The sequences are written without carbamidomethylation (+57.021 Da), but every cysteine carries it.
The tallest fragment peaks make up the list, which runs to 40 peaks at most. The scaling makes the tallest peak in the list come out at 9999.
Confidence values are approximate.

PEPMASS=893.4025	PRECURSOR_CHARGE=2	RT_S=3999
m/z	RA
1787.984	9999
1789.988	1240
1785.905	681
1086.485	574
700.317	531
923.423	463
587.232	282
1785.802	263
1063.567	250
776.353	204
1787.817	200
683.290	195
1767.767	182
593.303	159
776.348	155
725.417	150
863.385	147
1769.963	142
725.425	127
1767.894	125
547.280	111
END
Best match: DLDENIYFNDDGSIR [90%]
Theoretical neutral mass: 1784.7853 Da | Mass error: +2.9 ppm | Intensity explained: 17% | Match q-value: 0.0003
Explained peaks: y5 (547.28), b5 (587.23), b6-NH3 (683.29), b6 (700.32), y7 (776.35), b7 (863.39), y8 (923.42), y9 (1086.49), parent (1785.80)

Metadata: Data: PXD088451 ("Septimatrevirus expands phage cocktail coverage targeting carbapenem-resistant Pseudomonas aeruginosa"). Protease for the digest: trypsin. Mass spectrometer: timsTOF HT.